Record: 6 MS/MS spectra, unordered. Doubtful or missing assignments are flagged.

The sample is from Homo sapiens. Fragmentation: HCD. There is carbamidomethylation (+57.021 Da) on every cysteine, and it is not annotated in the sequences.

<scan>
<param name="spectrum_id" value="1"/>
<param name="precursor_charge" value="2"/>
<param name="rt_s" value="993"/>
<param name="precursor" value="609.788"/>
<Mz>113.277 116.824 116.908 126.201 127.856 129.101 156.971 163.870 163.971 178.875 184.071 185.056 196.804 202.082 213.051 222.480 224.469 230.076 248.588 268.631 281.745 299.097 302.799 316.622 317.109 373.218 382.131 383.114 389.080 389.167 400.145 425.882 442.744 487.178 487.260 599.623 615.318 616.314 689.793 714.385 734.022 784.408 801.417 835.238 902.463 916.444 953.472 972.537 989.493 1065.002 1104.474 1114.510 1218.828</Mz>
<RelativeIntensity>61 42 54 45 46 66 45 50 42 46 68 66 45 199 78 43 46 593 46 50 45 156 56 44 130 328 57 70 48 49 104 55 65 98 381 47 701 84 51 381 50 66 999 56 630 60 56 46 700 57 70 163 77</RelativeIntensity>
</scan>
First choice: NDSTSVQNPTR
Estimated confidence: 99%
Mods: none
Molecular formula: C47H79N17O21
Cleavages seen: 7 of 10
Neutral mass: 1217.561 Da
Labelled peaks: 202.082 (a2), 213.051 (b2-NH3), 230.076 (b2), 299.097 (b3-H2O), 317.109 (b3), 373.218 (y3), 400.145 (b4-H2O), 487.178 (b5-H2O), 487.260 (y4), 615.318 (y5), 714.385 (y6), 801.417 (y7), 902.463 (y8), 989.493 (y9)

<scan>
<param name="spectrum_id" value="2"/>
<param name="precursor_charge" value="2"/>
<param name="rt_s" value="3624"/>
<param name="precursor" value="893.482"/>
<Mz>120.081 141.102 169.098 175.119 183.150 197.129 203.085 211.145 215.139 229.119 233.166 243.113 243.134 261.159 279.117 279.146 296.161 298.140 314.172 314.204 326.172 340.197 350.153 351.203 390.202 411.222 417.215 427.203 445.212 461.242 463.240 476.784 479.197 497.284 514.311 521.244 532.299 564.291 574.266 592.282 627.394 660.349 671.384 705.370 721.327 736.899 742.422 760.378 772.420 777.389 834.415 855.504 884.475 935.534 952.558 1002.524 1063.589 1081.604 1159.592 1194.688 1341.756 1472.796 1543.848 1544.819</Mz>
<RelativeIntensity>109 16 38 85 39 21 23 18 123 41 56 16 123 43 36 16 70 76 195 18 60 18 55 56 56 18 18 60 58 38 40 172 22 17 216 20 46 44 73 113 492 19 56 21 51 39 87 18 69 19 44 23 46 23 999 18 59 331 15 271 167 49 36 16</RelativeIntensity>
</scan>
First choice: EIAMFLEPLDLPNKR
Estimated confidence: 99%
Mods: none
Molecular formula: C81H132N20O23S
Cleavages seen: 11 of 14
Neutral mass: 1784.949 Da
Labelled peaks: 120.081 (F immonium), 175.119 (y1), 183.150 (int PL-CO), 203.085 (int AM), 211.145 (int PL), 215.139 (a2), 229.119 (int LD), 233.166 (int FL-CO), 243.134 (b2), 261.159 (int FL), 279.117 (int MF), 296.161 (b3-H2O), 314.172 (b3), 326.172 (int PLD), 340.197 (int PNK), 350.153 (int AMF), 390.202 (int FLE), 417.215 (a4), 427.203 (b4-H2O), 445.212 (b4), 463.240 (int IAMF), 476.784 (y8^2), 497.284 (y4-NH3), 514.311 (y4), 521.244 (int MFLE), 532.299 (y9-H2O^2), 564.291 (a5), 574.266 (b5-H2O), 592.282 (b5), 627.394 (y5), 671.384 (y11^2), 705.370 (b6), 736.899 (y12^2), 742.422 (y6), 772.420 (y13^2), 834.415 (b7), 855.504 (y7), 884.475 (prec-H2O^2), 935.534 (y8-NH3), 952.558 (y8), 1063.589 (y9-H2O), 1081.604 (y9), 1194.688 (y10), 1341.756 (y11), 1472.796 (y12), 1543.848 (y13)

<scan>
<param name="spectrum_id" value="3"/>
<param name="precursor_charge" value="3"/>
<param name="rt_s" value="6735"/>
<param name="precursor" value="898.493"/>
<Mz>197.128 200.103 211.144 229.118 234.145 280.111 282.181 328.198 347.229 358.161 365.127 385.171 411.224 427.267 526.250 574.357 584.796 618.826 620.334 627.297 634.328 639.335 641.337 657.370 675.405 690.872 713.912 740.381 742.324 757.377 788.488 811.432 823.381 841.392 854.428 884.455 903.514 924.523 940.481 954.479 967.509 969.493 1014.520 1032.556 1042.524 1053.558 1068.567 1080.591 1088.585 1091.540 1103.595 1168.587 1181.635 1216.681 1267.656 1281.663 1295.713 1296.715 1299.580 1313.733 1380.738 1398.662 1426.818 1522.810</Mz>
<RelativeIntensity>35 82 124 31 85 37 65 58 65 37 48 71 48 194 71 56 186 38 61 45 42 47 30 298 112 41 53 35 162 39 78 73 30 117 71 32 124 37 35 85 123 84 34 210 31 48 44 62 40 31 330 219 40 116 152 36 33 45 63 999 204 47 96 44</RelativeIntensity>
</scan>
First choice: AQKVPTADLEDVLPLAEDITNILSK
Estimated confidence: 99%
Mods: none
Molecular formula: C119H201N29O41
Cleavages seen: 18 of 24
Neutral mass: 2692.457 Da
Labelled peaks: 197.128 (int VP), 200.103 (b2), 211.144 (int LP), 229.118 (int DL), 234.145 (y2), 282.181 (int PLA), 328.198 (b3), 347.229 (y3), 358.161 (int DLE), 385.171 (int PTAD), 411.224 (int PLAE), 427.267 (b4), 526.250 (int PLAED), 574.357 (y5), 584.796 (b11^2), 627.297 (int PTADLE), 634.328 (b12^2), 639.335 (int PLAEDI), 657.370 (y12^2), 675.405 (y6), 690.872 (b13^2), 713.912 (y13^2), 788.488 (y7), 811.432 (b8), 903.514 (y8), 924.523 (b9), 1032.556 (y9), 1053.558 (b10), 1103.595 (y10), 1168.587 (b11), 1216.681 (y11), 1267.656 (b12), 1295.713 (y12-H2O), 1296.715 (y12-NH3), 1313.733 (y12), 1380.738 (b13), 1426.818 (y13)

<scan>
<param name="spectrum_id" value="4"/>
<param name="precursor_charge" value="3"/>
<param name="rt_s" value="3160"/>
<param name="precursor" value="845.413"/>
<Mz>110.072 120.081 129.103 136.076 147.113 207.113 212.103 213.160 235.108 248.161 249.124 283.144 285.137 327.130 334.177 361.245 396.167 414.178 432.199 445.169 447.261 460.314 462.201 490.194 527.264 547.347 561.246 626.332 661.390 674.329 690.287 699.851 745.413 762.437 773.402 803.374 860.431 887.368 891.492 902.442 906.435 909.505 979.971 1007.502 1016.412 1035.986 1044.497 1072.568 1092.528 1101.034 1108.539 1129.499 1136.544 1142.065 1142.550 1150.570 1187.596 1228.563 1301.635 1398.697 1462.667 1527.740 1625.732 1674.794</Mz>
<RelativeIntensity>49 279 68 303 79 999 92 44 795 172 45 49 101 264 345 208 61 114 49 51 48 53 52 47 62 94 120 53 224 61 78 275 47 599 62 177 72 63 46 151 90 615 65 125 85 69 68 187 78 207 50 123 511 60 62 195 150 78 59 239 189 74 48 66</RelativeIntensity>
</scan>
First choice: SFVLEFHFEPNDYFTNSVLTK
Estimated confidence: 99%
Mods: none
Molecular formula: C120H168N26O35
Cleavages seen: 19 of 20
Neutral mass: 2533.217 Da
Labelled peaks: 110.072 (H immonium), 120.081 (F immonium), 129.103 (y1-H2O), 136.076 (Y immonium), 147.113 (y1), 207.113 (a2), 212.103 (int PN), 213.160 (int VL), 235.108 (b2), 248.161 (y2), 249.124 (int FT), 285.137 (int FH), 327.130 (int PND), 334.177 (b3), 361.245 (y3), 396.167 (int EFH-H2O), 414.178 (int EFH), 447.261 (b4), 460.314 (y4), 490.194 (int PNDY), 527.264 (int LEFH), 547.347 (y5), 561.246 (int EFHF), 661.390 (y6), 674.329 (b11^2), 699.851 (y12^2), 745.413 (y7-NH3), 762.437 (y7), 860.431 (b7), 891.492 (y8-H2O), 906.435 (y15^2), 909.505 (y8), 979.971 (y16^2), 1007.502 (b8), 1035.986 (y17-NH3^2), 1044.497 (y17^2), 1072.568 (y9), 1092.528 (y18-NH3^2), 1101.034 (y18^2), 1136.544 (b9), 1142.065 (y19-NH3^2), 1150.570 (y19^2), 1187.596 (y10), 1301.635 (y11), 1398.697 (y12), 1462.667 (b12), 1527.740 (y13), 1625.732 (b13), 1674.794 (y14)

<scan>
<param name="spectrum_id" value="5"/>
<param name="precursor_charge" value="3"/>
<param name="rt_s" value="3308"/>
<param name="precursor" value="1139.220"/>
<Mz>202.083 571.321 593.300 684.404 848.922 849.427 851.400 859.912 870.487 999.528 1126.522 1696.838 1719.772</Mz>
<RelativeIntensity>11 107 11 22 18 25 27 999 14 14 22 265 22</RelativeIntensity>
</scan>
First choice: SMKEVDEQMLAIQ[Deamidated]SKNSSYFVEWIPNNVK
Estimated confidence: 25%
Alternatives: SMKEVDEQ[Deamidated]MLAIQSKNSSYFVEWIPNNVK 25%; SMKEVDEQMLAIQSKNSSYFVEWIPNNVK isolated at M+1 10%
Neutral mass: 3414.638 Da
Labelled peaks, taking the likeliest candidate: 571.321 (y5), 684.404 (y6), 848.922 (y14^2), 849.427 (y14^2 isotope), 870.487 (y7), 999.528 (y8), 1696.838 (y14)

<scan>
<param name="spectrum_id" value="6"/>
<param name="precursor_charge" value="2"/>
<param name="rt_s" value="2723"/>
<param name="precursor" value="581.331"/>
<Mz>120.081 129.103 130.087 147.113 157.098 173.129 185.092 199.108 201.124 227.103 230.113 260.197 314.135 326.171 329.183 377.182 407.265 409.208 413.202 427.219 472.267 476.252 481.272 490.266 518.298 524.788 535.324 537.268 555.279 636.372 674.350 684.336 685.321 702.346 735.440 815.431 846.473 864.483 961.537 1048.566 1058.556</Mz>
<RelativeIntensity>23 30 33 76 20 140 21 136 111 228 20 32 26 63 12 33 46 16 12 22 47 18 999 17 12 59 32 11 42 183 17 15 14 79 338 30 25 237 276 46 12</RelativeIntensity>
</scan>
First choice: ISPEVTQFIK
Estimated confidence: 99%
Mods: none
Molecular formula: C54H88N12O16
Cleavages seen: 9 of 9
Neutral mass: 1160.647 Da
Labelled peaks: 120.081 (F immonium), 129.103 (y1-H2O), 130.087 (y1-NH3), 147.113 (y1), 157.098 (int SP-CO), 173.129 (a2), 185.092 (int SP), 199.108 (int PE-CO), 201.124 (b2), 227.103 (int PE), 230.113 (int TQ), 260.197 (y2), 314.135 (int SPE), 326.171 (int PEV), 329.183 (int VTQ), 377.182 (int TQF), 407.265 (y3), 409.208 (b4-H2O), 413.202 (int SPEV), 427.219 (b4), 472.267 (y8-H2O^2), 476.252 (int VTQF), 481.272 (y8^2), 490.266 (int TQFI), 518.298 (y4-NH3), 524.788 (y9^2), 535.324 (y4), 555.279 (int PEVTQ), 636.372 (y5), 702.346 (int PEVTQF), 735.440 (y6), 846.473 (y7-H2O), 864.483 (y7), 961.537 (y8), 1048.566 (y9)